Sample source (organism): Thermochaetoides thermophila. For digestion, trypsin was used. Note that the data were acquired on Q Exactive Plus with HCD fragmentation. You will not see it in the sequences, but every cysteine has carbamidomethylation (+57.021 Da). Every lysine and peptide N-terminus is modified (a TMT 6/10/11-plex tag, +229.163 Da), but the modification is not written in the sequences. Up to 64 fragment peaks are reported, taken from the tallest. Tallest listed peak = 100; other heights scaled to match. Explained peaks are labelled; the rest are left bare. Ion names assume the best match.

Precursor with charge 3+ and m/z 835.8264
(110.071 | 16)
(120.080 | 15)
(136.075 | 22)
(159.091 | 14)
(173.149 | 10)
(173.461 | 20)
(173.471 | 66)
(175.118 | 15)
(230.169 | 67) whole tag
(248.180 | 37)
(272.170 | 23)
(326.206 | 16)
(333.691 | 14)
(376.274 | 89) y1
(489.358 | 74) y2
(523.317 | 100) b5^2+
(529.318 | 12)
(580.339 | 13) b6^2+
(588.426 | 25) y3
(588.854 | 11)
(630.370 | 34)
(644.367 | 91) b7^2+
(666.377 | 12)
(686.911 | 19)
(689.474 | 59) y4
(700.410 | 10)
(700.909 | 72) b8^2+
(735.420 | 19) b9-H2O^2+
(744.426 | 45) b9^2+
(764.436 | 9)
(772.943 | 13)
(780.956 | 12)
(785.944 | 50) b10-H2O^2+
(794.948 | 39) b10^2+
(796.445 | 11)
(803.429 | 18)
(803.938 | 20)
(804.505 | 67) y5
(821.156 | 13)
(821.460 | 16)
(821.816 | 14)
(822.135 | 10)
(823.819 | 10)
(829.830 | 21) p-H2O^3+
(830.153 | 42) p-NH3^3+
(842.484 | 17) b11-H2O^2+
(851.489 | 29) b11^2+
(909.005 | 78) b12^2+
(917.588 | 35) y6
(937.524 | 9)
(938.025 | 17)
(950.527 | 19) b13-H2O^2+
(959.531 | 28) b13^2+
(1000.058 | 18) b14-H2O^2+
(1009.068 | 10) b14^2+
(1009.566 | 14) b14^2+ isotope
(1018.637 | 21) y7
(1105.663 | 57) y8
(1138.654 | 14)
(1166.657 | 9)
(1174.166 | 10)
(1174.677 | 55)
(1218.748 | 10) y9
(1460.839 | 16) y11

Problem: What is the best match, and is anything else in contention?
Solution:
  TEKLDNQLSTLDTVIK (prob. 99%)

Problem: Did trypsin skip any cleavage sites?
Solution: Total missed: 1 (after K3).